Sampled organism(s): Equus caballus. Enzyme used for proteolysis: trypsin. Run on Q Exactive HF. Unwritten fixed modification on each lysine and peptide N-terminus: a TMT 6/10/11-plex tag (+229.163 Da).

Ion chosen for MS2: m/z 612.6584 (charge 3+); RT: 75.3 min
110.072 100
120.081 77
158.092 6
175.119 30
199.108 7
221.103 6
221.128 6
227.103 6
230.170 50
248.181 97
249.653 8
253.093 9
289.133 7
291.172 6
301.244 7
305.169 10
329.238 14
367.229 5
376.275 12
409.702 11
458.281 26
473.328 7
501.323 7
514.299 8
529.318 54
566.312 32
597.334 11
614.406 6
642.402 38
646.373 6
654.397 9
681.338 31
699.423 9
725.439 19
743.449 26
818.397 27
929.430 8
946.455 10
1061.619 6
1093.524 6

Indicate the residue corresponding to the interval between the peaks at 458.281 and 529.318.
That is a gap of 71.037, so it matches alanine (A) (residue mass 71.037).

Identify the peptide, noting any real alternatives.
- VEALTFQHDFLMR 99%

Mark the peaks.
110.072 is immonium H; 120.081 is immonium F; 158.092 is y1-NH3; 175.119 is y1; 230.170 is cleaved tag; 253.093 is int(HD); 289.133 is y2-NH3; 301.244 is a1; 329.238 is b1; 409.702 is y6^2; 458.281 is b2; 501.323 is a3; 529.318 is b3; 566.312 is y4; 614.406 is a4; 642.402 is b4; 681.338 is y5; 725.439 is b5-H2O; 743.449 is b5; 818.397 is y6; 929.430 is y7-NH3; 946.455 is y7; 1093.524 is y8

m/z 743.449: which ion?
Ion: b5. m/z: 743.449. Corresponds to the first 5 residues (VEALT), charge 1+.